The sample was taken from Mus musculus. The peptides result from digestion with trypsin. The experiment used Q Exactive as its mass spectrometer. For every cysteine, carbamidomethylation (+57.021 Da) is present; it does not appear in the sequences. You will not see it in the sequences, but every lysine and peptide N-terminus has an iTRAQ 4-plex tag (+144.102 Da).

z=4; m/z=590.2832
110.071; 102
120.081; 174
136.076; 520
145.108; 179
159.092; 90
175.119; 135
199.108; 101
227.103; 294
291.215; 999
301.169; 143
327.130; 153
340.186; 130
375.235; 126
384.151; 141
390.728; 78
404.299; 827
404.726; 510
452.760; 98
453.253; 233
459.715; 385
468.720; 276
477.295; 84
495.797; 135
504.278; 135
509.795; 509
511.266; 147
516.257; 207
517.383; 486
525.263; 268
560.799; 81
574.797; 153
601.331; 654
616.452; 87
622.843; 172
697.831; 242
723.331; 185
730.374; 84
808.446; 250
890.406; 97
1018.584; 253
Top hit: FFDHSGTLVMDAYEPEISR
Probability correct: 0.99
PTMs: only the fixed ones; Molecular formula: C103[13C]3H156N25[15N]O33S; Theoretical neutral mass: 2357.1120 Da; Cleavages seen: 9 of 18; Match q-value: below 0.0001; Protein: Signal peptidase complex subunit 2 (Spcs2, Q9CYN2); Position in protein: 196-214; Taxon: Mus musculus; Measured neutral mass: 2357.104 Da; Residues whose order the peaks leave open: F1-T7, M10-D11, A12-Y13, I17-S18
Identified fragments: 110.071 is immonium H; 120.081 is immonium F; 136.076 is immonium Y; 145.108 is cleaved tag; 175.119 is y1; 301.169 is y5++; 340.186 is internal PEI; 375.235 is y3; 459.715 is b7-H2O++; 468.720 is b7++; 504.278 is y4; 516.257 is b8-H2O++; 525.263 is b8++; 574.797 is b9++; 601.331 is y5; 697.831 is b11++; 730.374 is y6